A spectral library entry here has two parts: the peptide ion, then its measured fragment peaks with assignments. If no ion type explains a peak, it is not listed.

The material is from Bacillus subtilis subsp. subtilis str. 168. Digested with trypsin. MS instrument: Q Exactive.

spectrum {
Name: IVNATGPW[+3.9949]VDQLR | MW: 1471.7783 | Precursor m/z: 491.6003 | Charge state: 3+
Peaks
158.093 [42] y1-NH3
175.120 [30] y1
185.165 [100] a2
186.087 [24] internal NA
213.161 [39] b2
214.119 [13] internal VN
288.135 [24] internal PW[+3.9949]
327.201 [22] b3
416.262 [37] y3
531.290 [76] y4
630.358 [86] y5
820.433 [20] y6
974.508 [19] y8
}
Confidence: strong, 90%

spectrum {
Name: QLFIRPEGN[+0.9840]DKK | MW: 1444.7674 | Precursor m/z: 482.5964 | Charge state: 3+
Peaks
101.071 [6] a1
120.081 [89] F immonium
129.103 [100] y1-H2O
130.087 [39] y1-NH3
147.113 [63] y1
214.155 [24] a2
224.140 [22] b2-H2O
225.122 [6] b2-NH3
242.150 [4] b2
275.208 [53] y2
359.155 [6] internal N[+0.9840]DK
390.236 [13] y3
417.259 [7] internal FIR
641.831 [4] b11-NH3 2+
788.373 [7] y7
944.480 [18] y8
1038.539 [13] b9-H2O
1057.563 [25] y9
1153.565 [22] b10-H2O
1204.629 [26] y10
}
Confidence: very strong, 98%